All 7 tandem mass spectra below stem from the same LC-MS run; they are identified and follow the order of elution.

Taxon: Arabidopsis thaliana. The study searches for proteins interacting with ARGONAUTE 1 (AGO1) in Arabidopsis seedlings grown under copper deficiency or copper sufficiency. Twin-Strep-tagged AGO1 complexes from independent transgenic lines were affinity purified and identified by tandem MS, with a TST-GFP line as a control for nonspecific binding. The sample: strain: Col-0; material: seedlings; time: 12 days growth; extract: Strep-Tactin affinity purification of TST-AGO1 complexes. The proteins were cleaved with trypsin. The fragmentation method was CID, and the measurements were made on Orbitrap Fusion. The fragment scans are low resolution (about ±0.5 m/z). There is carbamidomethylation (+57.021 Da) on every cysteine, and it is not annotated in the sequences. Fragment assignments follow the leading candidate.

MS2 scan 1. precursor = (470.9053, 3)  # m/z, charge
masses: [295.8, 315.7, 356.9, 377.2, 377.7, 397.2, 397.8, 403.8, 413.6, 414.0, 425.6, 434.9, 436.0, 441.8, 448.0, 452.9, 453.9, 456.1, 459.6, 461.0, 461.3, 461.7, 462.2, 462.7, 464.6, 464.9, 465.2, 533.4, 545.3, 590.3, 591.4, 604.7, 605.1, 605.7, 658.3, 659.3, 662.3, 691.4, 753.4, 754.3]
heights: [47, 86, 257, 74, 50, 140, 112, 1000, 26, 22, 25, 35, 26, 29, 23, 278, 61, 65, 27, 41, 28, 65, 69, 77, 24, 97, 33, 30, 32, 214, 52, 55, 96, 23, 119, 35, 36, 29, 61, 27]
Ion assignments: 533.4 = y4 | 590.3 = y5 +G | 753.4 = y6 +Y | 377.2 = y6^2+ | 605.1 = y10^2+ | 403.8 = y10^3+ | 662.3 = y11^2+ +D | 545.3 = b5 | 658.3 = b6 +I | 464.9 = parent-H2O^3+ | 591.4 = y5 isotope | 659.3 = b6 isotope | 754.3 = y6 isotope
Putative peptide: SDGREIYGETKR [secure, 99%]

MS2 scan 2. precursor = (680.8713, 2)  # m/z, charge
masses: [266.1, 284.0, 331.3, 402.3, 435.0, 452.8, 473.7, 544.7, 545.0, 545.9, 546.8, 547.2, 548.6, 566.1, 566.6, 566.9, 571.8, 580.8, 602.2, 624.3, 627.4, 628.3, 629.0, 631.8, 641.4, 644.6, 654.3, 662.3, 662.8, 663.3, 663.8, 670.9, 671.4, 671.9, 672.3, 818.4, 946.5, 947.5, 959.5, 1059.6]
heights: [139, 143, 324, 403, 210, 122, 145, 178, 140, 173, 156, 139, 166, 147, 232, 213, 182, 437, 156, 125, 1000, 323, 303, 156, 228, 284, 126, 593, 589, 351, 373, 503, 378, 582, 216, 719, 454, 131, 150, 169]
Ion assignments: 331.3 = y3 +PSK | 402.3 = y4 +A | 818.4 = y8 | 946.5 = y9 +K | 473.7 = y9^2+ | 1059.6 = y10 +I | 580.8 = y11^2+ +T | 959.5 = b9 | 671.9 = parent-H2O^2+ | 947.5 = y9 isotope
Putative peptide: VTTIKSEAEAPSK [secure, 99%]

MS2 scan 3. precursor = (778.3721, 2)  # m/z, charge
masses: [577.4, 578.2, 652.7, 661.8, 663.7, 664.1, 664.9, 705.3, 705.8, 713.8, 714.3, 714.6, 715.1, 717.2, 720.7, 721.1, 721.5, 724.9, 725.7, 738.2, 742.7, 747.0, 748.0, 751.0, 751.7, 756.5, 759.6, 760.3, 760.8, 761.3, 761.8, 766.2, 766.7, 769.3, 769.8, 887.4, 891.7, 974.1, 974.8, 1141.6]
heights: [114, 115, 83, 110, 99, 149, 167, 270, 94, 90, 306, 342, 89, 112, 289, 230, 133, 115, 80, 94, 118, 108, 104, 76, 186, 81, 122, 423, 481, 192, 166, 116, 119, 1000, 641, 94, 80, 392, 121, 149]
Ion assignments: 1141.6 = y11 | 766.2 = b8 | 769.3 = parent-H2O^2+
Putative peptide: ANASASYTDTSALAGR [probable, 90%]

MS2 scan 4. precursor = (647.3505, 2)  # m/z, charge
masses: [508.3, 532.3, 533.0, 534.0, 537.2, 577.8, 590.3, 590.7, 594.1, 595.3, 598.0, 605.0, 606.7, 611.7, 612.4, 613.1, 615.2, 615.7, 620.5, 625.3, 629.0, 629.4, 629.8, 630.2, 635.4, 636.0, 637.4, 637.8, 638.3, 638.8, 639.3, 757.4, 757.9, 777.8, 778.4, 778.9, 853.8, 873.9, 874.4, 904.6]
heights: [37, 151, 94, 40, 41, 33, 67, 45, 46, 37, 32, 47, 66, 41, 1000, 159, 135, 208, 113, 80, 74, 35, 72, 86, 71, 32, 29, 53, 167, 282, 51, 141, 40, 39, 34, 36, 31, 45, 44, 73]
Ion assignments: 757.4 = y7 | 904.6 = y8 +F | 537.2 = b4 | 638.3 = parent-H2O^2+
Putative peptide: NM[+15.9949]KFPVVDLSK [probable, 90%]

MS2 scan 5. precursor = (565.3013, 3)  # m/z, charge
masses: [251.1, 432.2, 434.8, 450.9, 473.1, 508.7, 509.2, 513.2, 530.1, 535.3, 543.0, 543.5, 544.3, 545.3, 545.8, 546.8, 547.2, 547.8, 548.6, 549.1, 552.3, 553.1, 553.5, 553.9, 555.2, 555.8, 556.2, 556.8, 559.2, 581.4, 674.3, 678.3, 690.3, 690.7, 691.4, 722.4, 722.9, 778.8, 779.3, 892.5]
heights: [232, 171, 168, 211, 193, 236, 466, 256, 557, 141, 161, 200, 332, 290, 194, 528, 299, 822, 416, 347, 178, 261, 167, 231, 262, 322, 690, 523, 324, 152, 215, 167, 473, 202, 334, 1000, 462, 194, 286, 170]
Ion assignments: 432.2 = y4 | 674.3 = y6 +EI | 509.2 = y9^2+ +TLK | 722.4 = y14^2+ | 778.8 = y15^2+ +L | 251.1 = b2 +HL | 678.3 = b7 | 892.5 = b9 +TL | 535.3 = a6
Putative peptide: HLGTGPDTLKEIAEGR [secure, 99%]

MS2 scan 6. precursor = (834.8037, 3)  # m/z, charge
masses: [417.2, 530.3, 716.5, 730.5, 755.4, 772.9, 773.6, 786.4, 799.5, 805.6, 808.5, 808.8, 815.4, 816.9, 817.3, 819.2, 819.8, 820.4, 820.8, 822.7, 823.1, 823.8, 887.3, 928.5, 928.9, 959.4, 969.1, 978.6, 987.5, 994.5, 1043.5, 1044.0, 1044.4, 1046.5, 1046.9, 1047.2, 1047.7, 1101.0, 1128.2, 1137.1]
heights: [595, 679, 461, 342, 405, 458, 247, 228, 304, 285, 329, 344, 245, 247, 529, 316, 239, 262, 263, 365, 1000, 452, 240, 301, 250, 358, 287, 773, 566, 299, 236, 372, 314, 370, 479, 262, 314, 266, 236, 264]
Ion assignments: 417.2 = y3 +NQR | 530.3 = y4 +I | 730.5 = y6 +TV | 994.5 = y8 +YT | 1046.9 = y18^2+ | 773.6 = y20^3+ +LL | 755.4 = b14^2+ | 887.3 = b16^2+ +YT | 987.5 = b18^2+ +TV | 1044.0 = b19^2+ +I | 1101.0 = b20^2+ +N | 928.9 = b17-H2O^2+ or b17-NH3^2+
Putative peptide: ALLLPVTKDQSTLQYTTVINQR [probable, 90%]

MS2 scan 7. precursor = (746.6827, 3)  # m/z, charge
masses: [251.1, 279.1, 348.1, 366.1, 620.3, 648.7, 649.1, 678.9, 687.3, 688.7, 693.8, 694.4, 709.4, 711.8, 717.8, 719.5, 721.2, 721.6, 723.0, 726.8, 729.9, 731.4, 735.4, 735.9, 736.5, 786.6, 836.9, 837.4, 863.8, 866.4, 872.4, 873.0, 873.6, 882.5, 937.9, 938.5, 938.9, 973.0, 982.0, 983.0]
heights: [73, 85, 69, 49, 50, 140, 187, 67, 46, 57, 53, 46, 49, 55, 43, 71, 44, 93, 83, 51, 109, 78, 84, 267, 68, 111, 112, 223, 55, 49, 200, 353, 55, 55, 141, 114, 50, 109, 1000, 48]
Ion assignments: 620.3 = y5 | 719.5 = y6 +V | 866.4 = y7 +F | 937.9 = y16^2+
Putative peptide: EYADGTQKFFNAFVEAMNR [probable, 90%]